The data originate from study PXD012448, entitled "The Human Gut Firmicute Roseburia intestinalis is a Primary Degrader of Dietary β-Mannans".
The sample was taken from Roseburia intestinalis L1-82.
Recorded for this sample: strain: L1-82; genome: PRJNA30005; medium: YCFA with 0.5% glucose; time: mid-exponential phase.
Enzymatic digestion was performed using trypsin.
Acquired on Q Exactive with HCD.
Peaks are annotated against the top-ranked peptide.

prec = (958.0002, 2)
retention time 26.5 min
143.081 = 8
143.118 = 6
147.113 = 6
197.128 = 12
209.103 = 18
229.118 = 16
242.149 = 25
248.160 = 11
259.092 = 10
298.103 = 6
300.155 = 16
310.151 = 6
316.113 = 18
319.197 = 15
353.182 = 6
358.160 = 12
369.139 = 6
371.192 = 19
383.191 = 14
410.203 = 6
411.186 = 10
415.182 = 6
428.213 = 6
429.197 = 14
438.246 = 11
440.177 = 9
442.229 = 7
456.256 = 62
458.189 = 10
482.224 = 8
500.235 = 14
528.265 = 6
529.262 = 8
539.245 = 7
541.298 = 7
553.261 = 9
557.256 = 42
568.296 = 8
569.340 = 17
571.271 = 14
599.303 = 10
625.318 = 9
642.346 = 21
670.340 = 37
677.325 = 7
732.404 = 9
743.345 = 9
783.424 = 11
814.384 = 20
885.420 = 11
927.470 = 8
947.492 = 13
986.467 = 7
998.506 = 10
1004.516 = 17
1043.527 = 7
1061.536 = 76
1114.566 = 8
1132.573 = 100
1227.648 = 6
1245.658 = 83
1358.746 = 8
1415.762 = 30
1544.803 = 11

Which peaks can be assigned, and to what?
147.113  y1 +K
248.160  y2 +T
319.197  y3 +A
456.256  y4 +H
569.340  y5 +I
732.404  y6 +Y
947.492  y9 +GSA
1004.516  y10 +G
1061.536  y11 +G
1132.573  y12 +A
1245.658  y13 +I
1358.746  y14 +I
1415.762  y15 +G
1544.803  y16 +E
143.081  b2 +AA
242.149  b3 +V
371.192  b4 +E
500.235  b5 +E
557.256  b6 +G
670.340  b7 +I
783.424  b8 +I
438.246  y4-H2O
1043.527  y11-H2O
1114.566  y12-H2O
1227.648  y13-H2O
353.182  b4-H2O
482.224  b5-H2O
539.245  b6-H2O
529.262  a6
642.346  a7
209.103  HA internal
229.118  VE internal
259.092  EE internal
298.103  EEG-H2O internal
300.155  AVE internal
310.151  HAT internal
316.113  EEG internal
358.160  VEE internal
415.182  VEEG internal
429.197  AVEE internal

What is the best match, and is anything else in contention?
AAVEEGIIAGGGSAYIHATK 99%